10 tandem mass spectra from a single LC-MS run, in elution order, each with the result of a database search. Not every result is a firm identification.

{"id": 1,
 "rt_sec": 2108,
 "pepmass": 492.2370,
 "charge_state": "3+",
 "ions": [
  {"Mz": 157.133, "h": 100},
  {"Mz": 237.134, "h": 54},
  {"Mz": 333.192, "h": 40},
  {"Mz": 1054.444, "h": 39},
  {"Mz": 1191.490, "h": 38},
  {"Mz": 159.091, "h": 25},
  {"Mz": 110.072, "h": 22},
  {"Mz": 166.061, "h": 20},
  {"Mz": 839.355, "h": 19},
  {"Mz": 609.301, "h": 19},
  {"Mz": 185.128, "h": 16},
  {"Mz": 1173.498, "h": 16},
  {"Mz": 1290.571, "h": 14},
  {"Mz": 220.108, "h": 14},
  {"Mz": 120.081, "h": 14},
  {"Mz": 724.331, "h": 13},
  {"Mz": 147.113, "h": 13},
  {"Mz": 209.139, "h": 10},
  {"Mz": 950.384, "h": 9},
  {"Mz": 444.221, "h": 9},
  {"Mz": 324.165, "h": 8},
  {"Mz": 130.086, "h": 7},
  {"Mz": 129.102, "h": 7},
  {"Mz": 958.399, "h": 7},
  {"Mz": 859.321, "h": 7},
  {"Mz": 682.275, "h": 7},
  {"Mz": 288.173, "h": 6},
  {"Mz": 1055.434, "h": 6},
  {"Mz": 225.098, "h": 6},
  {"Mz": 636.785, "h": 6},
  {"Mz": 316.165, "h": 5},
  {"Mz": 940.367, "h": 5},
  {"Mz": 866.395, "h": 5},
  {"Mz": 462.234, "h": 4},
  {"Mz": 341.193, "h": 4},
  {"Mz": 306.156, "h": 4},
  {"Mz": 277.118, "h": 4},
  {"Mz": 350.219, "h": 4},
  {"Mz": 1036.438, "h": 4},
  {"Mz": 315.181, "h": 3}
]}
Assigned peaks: 147.113 [y1 +K]; 333.192 [y2 +W]; 462.234 [y3 +E]; 609.301 [y4 +F]; 724.331 [y5 +D]; 839.355 [y6 +N[+0.9840]]; 1054.444 [y8 +SQ]; 1290.571 [y10 +VH]; 185.128 [b2 +AI]; 866.395 [b8]; 129.102 [y1-H2O]; 130.086 [y1-NH3]; 315.181 [y2-H2O]; 316.165 [y2-NH3]; 444.221 [y3-H2O]; 950.384 [y7-NH3]; 1036.438 [y8-H2O]; 1173.498 [y9-H2O]; 636.785 [y10-H2O^2+]; 157.133 [a2]; 209.139 [int(VH-CO)]; 225.098 [int(HS)]; 237.134 [int(VH)]; 277.118 [int(FE)]; 306.156 [int(VHS-H2O)]; 324.165 [int(VHS)]; 350.219 [int(IVH)]; 110.072 [imm H]; 120.081 [imm F]; 159.091 [imm W]
Best match: AIVHSQN[+0.9840]DFEWK, secure
PTMs: deamidation on N7
Error: +0.2 ppm
Cleavages seen: 8 of 11
Protein's organism: Sordaria macrospora
Observed mass: 1473.689 Da

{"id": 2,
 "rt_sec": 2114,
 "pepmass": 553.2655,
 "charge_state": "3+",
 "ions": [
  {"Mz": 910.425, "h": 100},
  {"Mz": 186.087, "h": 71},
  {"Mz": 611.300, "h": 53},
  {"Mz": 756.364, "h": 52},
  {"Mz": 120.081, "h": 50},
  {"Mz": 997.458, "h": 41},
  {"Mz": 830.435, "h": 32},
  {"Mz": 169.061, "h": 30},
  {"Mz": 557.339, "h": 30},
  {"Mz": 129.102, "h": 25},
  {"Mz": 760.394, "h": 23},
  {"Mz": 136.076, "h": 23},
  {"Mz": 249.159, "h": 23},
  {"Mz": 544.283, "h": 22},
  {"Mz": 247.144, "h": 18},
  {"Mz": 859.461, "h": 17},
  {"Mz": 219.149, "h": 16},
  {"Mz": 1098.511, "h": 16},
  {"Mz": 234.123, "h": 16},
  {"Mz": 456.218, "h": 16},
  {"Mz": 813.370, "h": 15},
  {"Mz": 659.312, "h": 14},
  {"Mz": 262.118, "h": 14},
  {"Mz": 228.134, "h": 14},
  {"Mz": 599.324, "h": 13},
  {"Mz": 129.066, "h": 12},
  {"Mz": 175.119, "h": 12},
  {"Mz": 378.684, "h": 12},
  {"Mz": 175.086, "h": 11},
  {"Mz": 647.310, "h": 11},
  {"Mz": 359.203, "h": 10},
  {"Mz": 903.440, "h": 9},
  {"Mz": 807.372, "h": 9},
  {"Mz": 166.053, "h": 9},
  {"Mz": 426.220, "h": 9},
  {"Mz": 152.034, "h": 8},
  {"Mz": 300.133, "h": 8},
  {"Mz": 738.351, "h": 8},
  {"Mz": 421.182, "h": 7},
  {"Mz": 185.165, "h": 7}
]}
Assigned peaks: 175.119 [y1 +R]; 426.220 [y3 +HN]; 611.300 [y6 +GGA]; 813.370 [y7 +W[+15.9949]]; 910.425 [y8 +P]; 997.458 [y9 +S]; 1098.511 [y10 +T]; 186.087 [b2 +GQ]; 169.061 [b2-NH3]; 129.066 [int(GA)]; 228.134 [int(IN)]; 234.123 [int(NF-CO)]; 262.118 [int(NF)]; 300.133 [int(PW[+15.9949])]; 120.081 [imm F]
Best match: GQINFTSPW[+15.9949]GGAHNR, favoured
Observed mass: 1656.775 Da

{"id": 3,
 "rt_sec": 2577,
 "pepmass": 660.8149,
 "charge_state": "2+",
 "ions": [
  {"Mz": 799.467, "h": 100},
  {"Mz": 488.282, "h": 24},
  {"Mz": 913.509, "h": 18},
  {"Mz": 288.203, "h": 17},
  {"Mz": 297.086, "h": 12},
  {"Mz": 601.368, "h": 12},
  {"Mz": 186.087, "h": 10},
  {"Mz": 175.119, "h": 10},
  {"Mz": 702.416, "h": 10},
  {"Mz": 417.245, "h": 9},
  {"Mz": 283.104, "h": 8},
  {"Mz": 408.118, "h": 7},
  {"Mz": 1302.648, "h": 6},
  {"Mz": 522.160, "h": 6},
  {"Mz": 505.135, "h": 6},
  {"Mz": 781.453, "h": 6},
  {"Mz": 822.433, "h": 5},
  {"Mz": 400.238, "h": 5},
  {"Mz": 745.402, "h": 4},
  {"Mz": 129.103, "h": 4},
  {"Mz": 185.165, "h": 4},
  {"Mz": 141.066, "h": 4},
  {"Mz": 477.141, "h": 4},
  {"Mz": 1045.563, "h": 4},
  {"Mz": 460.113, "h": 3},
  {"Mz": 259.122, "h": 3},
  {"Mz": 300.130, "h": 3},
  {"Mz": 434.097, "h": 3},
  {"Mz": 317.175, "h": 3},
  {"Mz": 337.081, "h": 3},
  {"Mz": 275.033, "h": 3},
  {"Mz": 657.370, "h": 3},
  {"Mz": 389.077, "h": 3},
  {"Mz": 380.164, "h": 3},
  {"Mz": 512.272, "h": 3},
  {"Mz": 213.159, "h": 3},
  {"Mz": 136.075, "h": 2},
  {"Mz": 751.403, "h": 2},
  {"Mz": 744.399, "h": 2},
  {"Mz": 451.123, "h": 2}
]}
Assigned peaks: 175.119 [y1 +R]; 288.203 [y2 +I]; 417.245 [y3 +E]; 488.282 [y4 +A]; 601.368 [y5 +L]; 702.416 [y6 +T]; 799.467 [y7 +P]; 400.238 [y7^2+]; 913.509 [y8 +N]; 408.118 [b4]; 522.160 [b5 +N]; 781.453 [y7-H2O]; 505.135 [b5-NH3]; 186.087 [int(GQ)]; 300.130 [int(GQN)]; 337.081 [int(C[+47.9847]GQ)]; 451.123 [int(C[+47.9847]GQN)]; 512.272 [int(PTLAE)]
Best match: AC[+47.9847]GQNPTLAEIR, probable
PTMs: trioxidation on C2
Error: +1.0 ppm
Cleavages seen: 8 of 11
Protein's organism: Sordaria macrospora
Observed mass: 1319.615 Da

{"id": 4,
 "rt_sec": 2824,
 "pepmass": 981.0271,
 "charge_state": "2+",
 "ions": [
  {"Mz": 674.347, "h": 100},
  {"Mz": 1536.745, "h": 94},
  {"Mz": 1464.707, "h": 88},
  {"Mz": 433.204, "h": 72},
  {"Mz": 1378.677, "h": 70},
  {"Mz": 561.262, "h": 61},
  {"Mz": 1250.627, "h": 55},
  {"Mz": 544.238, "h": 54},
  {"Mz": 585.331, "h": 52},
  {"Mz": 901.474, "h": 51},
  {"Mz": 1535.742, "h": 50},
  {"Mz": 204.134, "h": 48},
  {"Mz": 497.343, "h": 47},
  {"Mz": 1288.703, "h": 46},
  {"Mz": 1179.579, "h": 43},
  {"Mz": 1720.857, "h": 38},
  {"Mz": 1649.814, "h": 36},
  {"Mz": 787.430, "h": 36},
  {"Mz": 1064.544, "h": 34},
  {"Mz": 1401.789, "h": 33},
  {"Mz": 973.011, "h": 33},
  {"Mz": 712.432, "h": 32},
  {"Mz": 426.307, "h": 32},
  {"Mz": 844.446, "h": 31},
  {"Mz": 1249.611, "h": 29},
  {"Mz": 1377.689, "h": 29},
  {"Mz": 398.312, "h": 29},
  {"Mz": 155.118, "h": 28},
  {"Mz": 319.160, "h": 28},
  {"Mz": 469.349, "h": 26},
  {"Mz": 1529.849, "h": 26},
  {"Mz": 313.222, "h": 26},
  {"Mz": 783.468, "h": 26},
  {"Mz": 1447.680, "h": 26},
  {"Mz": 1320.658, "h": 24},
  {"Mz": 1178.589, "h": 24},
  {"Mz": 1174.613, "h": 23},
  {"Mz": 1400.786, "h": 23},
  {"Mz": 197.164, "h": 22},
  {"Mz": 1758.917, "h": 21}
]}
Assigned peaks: 204.134 [y2 +GK]; 319.160 [y3 +N[+0.9840]]; 433.204 [y4 +N]; 561.262 [y5 +Q]; 674.347 [y6 +L]; 787.430 [y7 +I]; 901.474 [y8 +N]; 1064.544 [y9 +Y]; 1178.589 [y10 +N]; 1249.611 [y11 +A]; 1320.658 [y12 +A]; 1377.689 [y13 +G]; 1464.707 [y14 +S]; 1535.742 [y15 +A]; 313.222 [b3 +KLA]; 426.307 [b4 +L]; 497.343 [b5 +A]; 712.432 [b8 +SGA]; 783.468 [b9 +A]; 1174.613 [b12 +NYN]; 1400.786 [b14 +IL]; 544.238 [y5-NH3]; 1447.680 [y14-NH3]; 398.312 [a4]; 469.349 [a5]; 1401.789 [b14 M+1]
Best match: KLALASGAANYNILQNN[+0.9840]GK, secure
PTMs: deamidation on N17
Error: +0.9 ppm
Cleavages seen: 15 of 18
Protein's organism: Sordaria macrospora
Observed mass: 1960.040 Da

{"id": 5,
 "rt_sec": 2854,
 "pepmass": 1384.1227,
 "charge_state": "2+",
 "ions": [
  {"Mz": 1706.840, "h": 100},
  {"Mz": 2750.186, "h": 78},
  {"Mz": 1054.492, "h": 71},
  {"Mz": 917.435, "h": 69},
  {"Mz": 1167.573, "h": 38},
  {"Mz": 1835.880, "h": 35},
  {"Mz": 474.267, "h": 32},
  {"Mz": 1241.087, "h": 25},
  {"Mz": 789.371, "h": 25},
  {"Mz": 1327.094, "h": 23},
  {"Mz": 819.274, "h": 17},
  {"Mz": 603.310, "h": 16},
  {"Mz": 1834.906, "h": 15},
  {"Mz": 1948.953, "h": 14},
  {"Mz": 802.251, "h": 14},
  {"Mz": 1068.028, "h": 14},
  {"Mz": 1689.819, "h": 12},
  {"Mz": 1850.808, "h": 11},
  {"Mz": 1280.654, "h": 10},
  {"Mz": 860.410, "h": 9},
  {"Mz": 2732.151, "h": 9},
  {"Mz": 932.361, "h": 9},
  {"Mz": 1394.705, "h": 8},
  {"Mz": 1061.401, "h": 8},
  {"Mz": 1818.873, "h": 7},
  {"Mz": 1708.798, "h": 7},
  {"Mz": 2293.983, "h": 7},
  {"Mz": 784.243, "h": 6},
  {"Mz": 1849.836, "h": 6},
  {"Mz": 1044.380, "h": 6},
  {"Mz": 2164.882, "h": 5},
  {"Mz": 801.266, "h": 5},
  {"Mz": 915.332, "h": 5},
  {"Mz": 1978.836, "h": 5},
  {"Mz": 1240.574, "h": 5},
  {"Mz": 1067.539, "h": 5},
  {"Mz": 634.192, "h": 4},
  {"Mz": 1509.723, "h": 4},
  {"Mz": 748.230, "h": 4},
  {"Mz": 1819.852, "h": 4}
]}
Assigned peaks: 474.267 [y4]; 603.310 [y5 +E]; 789.371 [y7 +GE]; 860.410 [y8 +A]; 917.435 [y9 +G]; 1054.492 [y10 +H]; 1167.573 [y11 +I]; 1280.654 [y12 +I]; 1394.705 [y13 +N]; 1706.840 [y16 +PTN]; 1835.880 [y17 +E]; 1948.953 [y18 +I]; 1067.539 [y20^2+ +NA]; 1240.574 [y24^2+]; 634.192 [b7]; 748.230 [b8 +N]; 819.274 [b9 +A]; 932.361 [b10 +I]; 1061.401 [b11 +E]; 1850.808 [b18]; 2293.983 [b23]; 1689.819 [y16-NH3]; 1818.873 [y17-NH3]; 801.266 [b9-H2O]; 802.251 [b9-NH3]; 915.332 [b10-NH3]; 1044.380 [b11-NH3]
Best match: N[+0.9840]GDGSSDNAIEPTNNIIHGAGEEPTTR, uncertain; alternatively NGDGSSDN[+0.9840]AIEPTNNIIHGAGEEPTTR, outside chance
Observed mass: 2766.231 Da

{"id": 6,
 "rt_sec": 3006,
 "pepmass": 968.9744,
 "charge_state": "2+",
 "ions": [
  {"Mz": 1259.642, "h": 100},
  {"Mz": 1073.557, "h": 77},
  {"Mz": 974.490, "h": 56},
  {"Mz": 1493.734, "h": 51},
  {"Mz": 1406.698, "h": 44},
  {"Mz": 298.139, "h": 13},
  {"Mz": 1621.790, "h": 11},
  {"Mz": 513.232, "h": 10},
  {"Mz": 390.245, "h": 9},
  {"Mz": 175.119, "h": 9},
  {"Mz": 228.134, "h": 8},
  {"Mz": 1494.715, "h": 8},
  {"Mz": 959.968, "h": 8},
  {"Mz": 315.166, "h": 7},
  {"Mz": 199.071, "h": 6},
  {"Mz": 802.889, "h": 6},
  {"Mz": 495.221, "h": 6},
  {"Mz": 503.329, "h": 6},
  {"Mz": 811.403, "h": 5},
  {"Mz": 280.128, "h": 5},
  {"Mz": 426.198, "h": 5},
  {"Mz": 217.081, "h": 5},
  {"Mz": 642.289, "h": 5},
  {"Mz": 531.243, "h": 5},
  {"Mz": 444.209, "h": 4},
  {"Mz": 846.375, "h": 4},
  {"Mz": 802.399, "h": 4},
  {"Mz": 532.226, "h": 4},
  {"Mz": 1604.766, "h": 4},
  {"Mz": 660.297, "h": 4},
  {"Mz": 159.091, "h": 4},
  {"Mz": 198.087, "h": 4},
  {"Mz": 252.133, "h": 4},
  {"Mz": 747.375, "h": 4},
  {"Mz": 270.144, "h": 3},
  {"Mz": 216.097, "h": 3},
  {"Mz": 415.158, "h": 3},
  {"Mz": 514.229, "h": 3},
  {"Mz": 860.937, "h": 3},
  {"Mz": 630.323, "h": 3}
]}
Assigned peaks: 175.119 [y1 +R]; 390.245 [y3 +SK]; 503.329 [y4 +I]; 974.490 [y9]; 1073.557 [y10 +V]; 1259.642 [y11 +W]; 630.323 [y11^2+]; 1406.698 [y12 +F]; 1493.734 [y13 +S]; 747.375 [y13^2+]; 1621.790 [y14 +Q]; 811.403 [y14^2+]; 860.937 [y15^2+ +V]; 217.081 [b2 +ES]; 444.209 [b4 +VQ]; 531.243 [b5 +S]; 1604.766 [y14-NH3]; 802.399 [y14-H2O^2+]; 802.889 [y14-NH3^2+]; 199.071 [b2-H2O]; 298.139 [b3-H2O]; 426.198 [b4-H2O]; 513.232 [b5-H2O]; 660.297 [b6-H2O]; 846.375 [b7-H2O]; 959.968 [prec-H2O^2+]; 198.087 [int(QS-H2O)]; 216.097 [int(QS)]; 228.134 [int(VQ)]; 315.166 [int(SVQ)]; 159.091 [imm W]
Best match: ESVQSFWVN[-17.0265]GSTEISKR, favoured
Observed mass: 1935.934 Da

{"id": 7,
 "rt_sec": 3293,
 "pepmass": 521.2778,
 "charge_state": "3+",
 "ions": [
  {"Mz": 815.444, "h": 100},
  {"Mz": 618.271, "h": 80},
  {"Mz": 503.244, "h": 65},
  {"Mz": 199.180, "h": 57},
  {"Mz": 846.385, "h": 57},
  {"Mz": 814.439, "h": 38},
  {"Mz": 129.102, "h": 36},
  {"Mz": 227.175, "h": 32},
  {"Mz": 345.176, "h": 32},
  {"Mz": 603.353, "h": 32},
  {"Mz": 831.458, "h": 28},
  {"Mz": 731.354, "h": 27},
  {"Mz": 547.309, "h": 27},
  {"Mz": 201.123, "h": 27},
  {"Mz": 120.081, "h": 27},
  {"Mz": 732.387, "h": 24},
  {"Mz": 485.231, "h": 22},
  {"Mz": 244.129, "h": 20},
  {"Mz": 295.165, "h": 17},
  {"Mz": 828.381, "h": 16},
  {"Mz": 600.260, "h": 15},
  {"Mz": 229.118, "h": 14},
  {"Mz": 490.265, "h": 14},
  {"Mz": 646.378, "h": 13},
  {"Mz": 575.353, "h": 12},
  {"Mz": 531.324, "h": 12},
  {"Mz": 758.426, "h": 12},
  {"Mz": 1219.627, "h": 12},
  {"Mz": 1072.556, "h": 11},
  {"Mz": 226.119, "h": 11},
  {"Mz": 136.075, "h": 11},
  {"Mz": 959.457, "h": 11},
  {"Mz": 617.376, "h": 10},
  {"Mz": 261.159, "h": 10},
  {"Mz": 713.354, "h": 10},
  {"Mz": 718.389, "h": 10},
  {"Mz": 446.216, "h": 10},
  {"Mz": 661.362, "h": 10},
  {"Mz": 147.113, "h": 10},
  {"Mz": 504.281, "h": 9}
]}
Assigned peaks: 147.113 [y1 +K]; 244.129 [y2 +N[-17.0265]]; 345.176 [y3 +T]; 446.216 [y4 +T]; 503.244 [y5 +G]; 618.271 [y6 +D]; 731.354 [y7 +L]; 846.385 [y8 +D]; 959.457 [y9 +I]; 1072.556 [y10 +L]; 1219.627 [y11 +F]; 490.265 [b4]; 603.353 [b5 +L]; 831.458 [b7 +ID]; 129.102 [y1-H2O]; 226.119 [y2-H2O]; 485.231 [y5-H2O]; 600.260 [y6-H2O]; 713.354 [y7-H2O]; 828.381 [y8-H2O]; 814.439 [b7-NH3]; 575.353 [a5]; 199.180 [int(LI-CO)]; 201.123 [int(ID-CO)]; 227.175 [int(LI)]; 229.118 [int(ID)]; 261.159 [int(FL)]; 504.281 [int(DKFL)]; 120.081 [imm F]
Best match: VDKFLIDLDGTTN[-17.0265]K, favoured
Observed mass: 1560.812 Da

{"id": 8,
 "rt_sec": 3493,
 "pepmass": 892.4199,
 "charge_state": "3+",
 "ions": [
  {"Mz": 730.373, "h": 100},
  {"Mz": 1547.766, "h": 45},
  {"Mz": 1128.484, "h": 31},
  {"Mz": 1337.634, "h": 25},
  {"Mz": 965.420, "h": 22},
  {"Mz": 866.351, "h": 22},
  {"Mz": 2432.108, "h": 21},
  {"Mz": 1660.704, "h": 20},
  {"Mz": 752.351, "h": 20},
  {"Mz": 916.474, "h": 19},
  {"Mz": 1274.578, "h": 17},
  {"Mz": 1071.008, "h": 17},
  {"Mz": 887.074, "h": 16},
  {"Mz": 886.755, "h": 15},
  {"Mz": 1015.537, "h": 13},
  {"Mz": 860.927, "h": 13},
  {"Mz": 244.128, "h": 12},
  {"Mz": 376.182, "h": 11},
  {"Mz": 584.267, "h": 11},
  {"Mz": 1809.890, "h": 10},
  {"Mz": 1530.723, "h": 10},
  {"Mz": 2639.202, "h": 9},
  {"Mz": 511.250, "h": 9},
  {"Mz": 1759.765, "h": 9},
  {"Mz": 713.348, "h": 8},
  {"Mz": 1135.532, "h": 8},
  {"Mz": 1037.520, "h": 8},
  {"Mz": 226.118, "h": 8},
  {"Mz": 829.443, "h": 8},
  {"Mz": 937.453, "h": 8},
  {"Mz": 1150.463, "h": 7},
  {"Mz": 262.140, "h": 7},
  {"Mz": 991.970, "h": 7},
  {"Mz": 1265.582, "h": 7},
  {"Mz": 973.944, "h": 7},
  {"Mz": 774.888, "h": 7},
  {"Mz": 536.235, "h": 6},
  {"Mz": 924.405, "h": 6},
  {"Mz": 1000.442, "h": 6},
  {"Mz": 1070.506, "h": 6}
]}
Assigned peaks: 262.140 [y2 +DK]; 376.182 [y3 +N]; 730.373 [y7]; 829.443 [y8 +V]; 916.474 [y9 +S]; 1015.537 [y10 +V]; 1337.634 [y13 +GQD[+21.9819]]; 1547.766 [y15 +PL]; 1809.890 [y17 +VY]; 1070.506 [y21^2+]; 2432.108 [y23 +YE]; 244.128 [b2 +KD]; 536.235 [b4 +YE]; 866.351 [b8]; 965.420 [b9 +V]; 1128.484 [b10 +Y]; 1660.704 [b15]; 1759.765 [b16 +V]; 713.348 [y7-NH3]; 1135.532 [y11-NH3]; 1530.723 [y15-NH3]; 226.118 [b2-H2O]; 584.267 [int(PGSLND)]
Best match: KDYEGTGDVYPLGQDVSVPGSLNDK and a sodium ion in place of a proton (+21.982 Da), position not fixed by the fragments, probable
Protein's organism: Sordaria macrospora
Observed mass: 2674.238 Da

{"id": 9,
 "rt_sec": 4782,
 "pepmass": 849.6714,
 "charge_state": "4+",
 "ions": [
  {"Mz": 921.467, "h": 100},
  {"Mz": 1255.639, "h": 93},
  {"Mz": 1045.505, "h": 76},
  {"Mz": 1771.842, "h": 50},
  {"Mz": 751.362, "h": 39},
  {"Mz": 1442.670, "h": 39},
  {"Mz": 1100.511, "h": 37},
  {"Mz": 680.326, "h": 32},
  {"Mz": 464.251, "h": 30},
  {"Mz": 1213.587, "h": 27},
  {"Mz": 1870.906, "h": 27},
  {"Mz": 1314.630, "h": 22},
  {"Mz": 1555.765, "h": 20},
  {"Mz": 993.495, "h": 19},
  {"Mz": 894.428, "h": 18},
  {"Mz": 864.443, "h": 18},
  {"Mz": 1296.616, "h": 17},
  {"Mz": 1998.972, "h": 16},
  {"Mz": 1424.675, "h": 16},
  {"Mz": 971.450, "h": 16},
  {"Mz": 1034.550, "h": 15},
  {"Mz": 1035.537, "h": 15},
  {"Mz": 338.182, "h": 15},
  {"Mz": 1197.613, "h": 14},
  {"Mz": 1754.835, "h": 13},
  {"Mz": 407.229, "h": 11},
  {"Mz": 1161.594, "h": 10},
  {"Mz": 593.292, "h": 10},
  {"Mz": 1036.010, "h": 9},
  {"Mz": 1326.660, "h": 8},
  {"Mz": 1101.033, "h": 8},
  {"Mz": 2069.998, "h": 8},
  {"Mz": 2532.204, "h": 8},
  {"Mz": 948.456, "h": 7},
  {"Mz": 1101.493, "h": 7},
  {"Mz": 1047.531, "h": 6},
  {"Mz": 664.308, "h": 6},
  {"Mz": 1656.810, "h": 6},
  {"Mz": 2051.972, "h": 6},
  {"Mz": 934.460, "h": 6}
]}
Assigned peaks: 407.229 [y3 +PYK]; 464.251 [y4 +G]; 593.292 [y5 +E]; 680.326 [y6 +S]; 751.362 [y7 +A]; 864.443 [y8 +L]; 921.467 [y9 +G]; 1034.550 [y10 +L]; 1197.613 [y11 +Y]; 1326.660 [y12 +E]; 971.450 [b8]; 1213.587 [b10 +EL]; 1314.630 [b11 +T]; 1442.670 [b12 +Q]; 1555.765 [b13 +L]; 1656.810 [b14 +T]; 1771.842 [b15 +D]; 1870.906 [b16 +V]; 1998.972 [b17 +Q]; 2069.998 [b18 +A]; 2532.204 [b22]; 1296.616 [b11-H2O]; 1424.675 [b12-H2O]; 1754.835 [b15-NH3]; 2051.972 [b18-H2O]
Best match: LHLD[-18.0106]HC[+57.0215]NVELTQLTDVQAEYLGLASEGPYK, favoured
Observed mass: 3394.656 Da

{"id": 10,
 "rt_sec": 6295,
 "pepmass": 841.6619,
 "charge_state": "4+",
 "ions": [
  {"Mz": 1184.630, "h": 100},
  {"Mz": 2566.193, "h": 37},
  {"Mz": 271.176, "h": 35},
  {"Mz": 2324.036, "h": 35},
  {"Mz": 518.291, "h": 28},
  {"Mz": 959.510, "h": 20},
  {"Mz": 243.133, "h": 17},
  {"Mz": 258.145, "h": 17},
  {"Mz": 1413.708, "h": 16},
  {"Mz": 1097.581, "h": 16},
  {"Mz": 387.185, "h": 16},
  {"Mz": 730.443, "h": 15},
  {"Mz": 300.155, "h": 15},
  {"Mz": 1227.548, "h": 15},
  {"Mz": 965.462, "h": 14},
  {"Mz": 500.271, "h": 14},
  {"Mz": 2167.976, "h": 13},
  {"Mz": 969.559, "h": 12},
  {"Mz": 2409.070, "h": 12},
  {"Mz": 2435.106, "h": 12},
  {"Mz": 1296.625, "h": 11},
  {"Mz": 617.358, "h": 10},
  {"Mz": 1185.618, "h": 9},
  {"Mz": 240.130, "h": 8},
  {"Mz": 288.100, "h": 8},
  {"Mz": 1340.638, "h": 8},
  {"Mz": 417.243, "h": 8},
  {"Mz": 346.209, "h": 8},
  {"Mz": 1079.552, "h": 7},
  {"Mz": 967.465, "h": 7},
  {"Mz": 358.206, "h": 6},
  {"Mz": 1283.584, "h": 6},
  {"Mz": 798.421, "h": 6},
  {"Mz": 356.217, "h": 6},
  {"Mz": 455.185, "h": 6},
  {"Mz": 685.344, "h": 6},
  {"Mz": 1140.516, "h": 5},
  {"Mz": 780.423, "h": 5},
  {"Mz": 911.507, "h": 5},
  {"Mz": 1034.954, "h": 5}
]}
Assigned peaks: 346.209 [y3 +AQK]; 417.243 [y4 +A]; 518.291 [y5 +T]; 617.358 [y6 +V]; 730.443 [y7 +L]; 959.510 [y9 +ND]; 1184.630 [y11 +PQ]; 1034.954 [y18^2+]; 2167.976 [y19 +V]; 2324.036 [y21 +GV]; 2566.193 [y23 +IE]; 1283.584 [y23^2+]; 685.344 [b8]; 798.421 [b9 +I]; 911.507 [b10 +I]; 1097.581 [b12 +EG]; 258.145 [y2-NH3]; 500.271 [y5-H2O]; 2435.106 [y22-H2O]; 780.423 [b9-H2O]; 1079.552 [b12-H2O]; 243.133 [int(IE)]; 300.155 [int(GIE)]; 356.217 [int(IEI)]; 387.185 [int(SGIE)]; 455.185 [int(PQND)]
Best match: AGGLSGIEIIEGVVVSDEEWTPQNDLVTAAQK with a calcium ion in place of two protons (+37.947 Da) (unlocalised), uncertain
Observed mass: 3362.618 Da

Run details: The material is from Sordaria macrospora. Proteins were subjected to digestion with trypsin.